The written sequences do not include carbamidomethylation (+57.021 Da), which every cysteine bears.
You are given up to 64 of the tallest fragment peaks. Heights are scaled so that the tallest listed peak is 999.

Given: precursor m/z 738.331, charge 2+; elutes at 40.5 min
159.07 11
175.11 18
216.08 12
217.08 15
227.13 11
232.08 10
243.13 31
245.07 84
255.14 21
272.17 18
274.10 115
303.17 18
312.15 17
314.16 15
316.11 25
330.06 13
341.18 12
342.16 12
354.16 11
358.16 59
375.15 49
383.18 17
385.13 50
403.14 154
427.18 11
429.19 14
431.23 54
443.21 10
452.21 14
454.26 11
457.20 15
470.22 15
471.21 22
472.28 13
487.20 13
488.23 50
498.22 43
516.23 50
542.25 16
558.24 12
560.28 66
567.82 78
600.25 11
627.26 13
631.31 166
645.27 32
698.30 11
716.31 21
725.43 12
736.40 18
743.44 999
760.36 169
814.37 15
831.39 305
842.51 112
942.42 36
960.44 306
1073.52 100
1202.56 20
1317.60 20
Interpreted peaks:
175.11  y1 +R
303.17  y2 +Q
431.23  y3 +Q
560.28  y4 +E
631.31  y5 +A
760.36  y6 +E
831.39  y7 +A
960.44  y8 +E
1073.52  y9 +L
1202.56  y10 +E
1317.60  y11 +D
159.07  b2 +SA
274.10  b3 +D
403.14  b4 +E
516.23  b5 +L
645.27  b6 +E
716.31  b7 +A
542.25  y4-H2O
814.37  y7-NH3
942.42  y8-H2O
385.13  b4-H2O
498.22  b5-H2O
627.26  b6-H2O
698.30  b7-H2O
375.15  a4
488.23  a5
217.08  internal-DE-CO
245.07  internal-DE
316.11  internal-ADE
358.16  internal-DEL
443.21  internal-ELEA
487.20  internal-DELE
Possible identities:
1. SADELEAEAEQQR	99%
Elemental formula: C58H94N18O27
Calculated mass: 1474.6536 Da
Bond coverage: 11 of 12
Protein match: Head-tail connector protein (gp30, A9J7B4)
Residues: 471-483

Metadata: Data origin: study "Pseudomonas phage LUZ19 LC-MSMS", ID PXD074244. Sample origin: Pseudomonas phage LUZ19. Cleaved with trypsin. Source instrument: impact II.